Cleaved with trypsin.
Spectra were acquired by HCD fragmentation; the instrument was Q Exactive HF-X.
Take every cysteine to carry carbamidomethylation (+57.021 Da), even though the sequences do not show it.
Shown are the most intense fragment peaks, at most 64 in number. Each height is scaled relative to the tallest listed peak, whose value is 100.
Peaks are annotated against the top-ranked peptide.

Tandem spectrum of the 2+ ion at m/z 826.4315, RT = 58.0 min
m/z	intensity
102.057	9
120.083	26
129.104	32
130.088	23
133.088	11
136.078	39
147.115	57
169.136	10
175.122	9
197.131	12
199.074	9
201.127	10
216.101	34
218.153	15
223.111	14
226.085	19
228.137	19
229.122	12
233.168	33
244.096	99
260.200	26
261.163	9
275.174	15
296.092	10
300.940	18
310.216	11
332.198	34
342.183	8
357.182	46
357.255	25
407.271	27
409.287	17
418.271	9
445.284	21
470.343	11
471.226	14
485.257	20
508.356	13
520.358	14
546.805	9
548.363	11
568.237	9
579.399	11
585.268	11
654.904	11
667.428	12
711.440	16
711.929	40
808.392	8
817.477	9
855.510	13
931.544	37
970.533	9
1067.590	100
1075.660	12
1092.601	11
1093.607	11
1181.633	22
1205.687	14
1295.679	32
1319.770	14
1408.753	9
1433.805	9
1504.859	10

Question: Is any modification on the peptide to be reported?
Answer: No, nothing to report.

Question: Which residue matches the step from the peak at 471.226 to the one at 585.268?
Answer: Subtraction gives 114.042, which matches the residue mass of asparagine (N) (114.043).

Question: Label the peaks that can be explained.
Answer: y1+ +K = 147.115 | y2+ +L = 260.200 | y3+ +F = 407.271 | y4+ +L = 520.358 | y5+ +F = 667.428 | y7+ +ST = 855.510 | y8+ +D = 970.533 | y9+ +P = 1067.590 | y10+ +N = 1181.633 | y11+ +N = 1295.679 | y12+ +L = 1408.753 | b2+ +NE = 244.096 | b3+ +L = 357.182 | b4+ +N = 471.226 | b5+ +N = 585.268 | y1-H2O+ = 129.104 | y1-NH3+ = 130.088 | b2-H2O+ = 226.085 | b5-NH3+ = 568.237 | a2+ = 216.101 | int. LN = 228.137 | int. FL-CO = 233.168 | int. FL = 261.163 | int. LNN = 342.183 | immonium E = 102.057 | immonium F = 120.083

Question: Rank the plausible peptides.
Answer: NELNNPDSTFLFLK
P(correct): 0.99